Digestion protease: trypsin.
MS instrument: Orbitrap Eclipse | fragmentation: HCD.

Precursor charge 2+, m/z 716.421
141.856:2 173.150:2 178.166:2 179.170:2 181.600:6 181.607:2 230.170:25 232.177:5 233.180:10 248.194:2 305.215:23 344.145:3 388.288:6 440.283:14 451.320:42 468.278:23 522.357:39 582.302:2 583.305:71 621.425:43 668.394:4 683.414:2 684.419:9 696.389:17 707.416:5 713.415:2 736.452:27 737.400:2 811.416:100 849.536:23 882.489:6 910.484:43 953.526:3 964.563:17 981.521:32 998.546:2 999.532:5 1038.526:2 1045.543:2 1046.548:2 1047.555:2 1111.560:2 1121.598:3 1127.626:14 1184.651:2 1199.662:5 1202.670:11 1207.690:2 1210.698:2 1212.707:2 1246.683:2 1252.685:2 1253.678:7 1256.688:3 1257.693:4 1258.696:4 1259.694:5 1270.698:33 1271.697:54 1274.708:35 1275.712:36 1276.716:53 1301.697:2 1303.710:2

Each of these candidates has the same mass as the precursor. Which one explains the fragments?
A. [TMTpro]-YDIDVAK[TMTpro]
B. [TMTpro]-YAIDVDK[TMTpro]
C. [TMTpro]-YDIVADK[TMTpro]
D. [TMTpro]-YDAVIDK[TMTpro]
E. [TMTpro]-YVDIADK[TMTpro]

A.

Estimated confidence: 99%
Peak labels:
- 305.215: whole tag
- 344.145: int. DID
- 440.283: a1
- 451.320: y1
- 468.278: b1
- 522.357: y2
- 583.305: b2
- 621.425: y3
- 668.394: a3
- 696.389: b3
- 707.416: parent-H2O++
- 736.452: y4
- 811.416: b4
- 849.536: y5
- 882.489: a5
- 910.484: b5
- 953.526: a6
- 964.563: y6
- 981.521: b6